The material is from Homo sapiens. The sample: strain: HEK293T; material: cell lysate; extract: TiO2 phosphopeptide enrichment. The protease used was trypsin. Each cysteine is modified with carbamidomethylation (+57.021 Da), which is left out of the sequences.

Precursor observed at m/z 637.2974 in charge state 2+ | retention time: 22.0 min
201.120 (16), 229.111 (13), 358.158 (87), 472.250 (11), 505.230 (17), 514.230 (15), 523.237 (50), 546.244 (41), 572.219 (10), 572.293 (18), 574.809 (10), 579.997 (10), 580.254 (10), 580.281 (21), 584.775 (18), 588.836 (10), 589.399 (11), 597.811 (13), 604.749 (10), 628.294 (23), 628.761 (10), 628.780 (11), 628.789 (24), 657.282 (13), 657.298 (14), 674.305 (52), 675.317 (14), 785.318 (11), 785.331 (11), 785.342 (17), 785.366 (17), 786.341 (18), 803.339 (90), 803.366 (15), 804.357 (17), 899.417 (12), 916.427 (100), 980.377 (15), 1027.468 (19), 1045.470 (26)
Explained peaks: 546.244: y3 | 674.305: y4 | 803.339: y5 | 916.427: y6 | 1045.470: y7 | 523.237: y7²⁺ | 358.158: b3 | 657.282: y4-NH3 | 785.331: y5-H2O | 899.417: y6-NH3 | 1027.468: y7-H2O | 514.230: y7-H2O²⁺ | 201.120: a2 | 628.294: precursor-H2O²⁺ | 628.780: precursor-NH3²⁺
Possible peptides:
* DLELEQY[Phospho]KR | near certain
Modified residues: phosphorylation on Y7
Molecular formula: C52H85N14O21P
Error: +4.0 ppm
Matched intensity: 61%
Bonds covered: 5 of 8
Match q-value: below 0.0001
Protein: Cytoplasmic dynein 2 light intermediate chain 1 (DYNC2LI1, Q8TCX1)
Position in protein: 330-338
Order not shown by the fragments: D1-L2, Y7-R9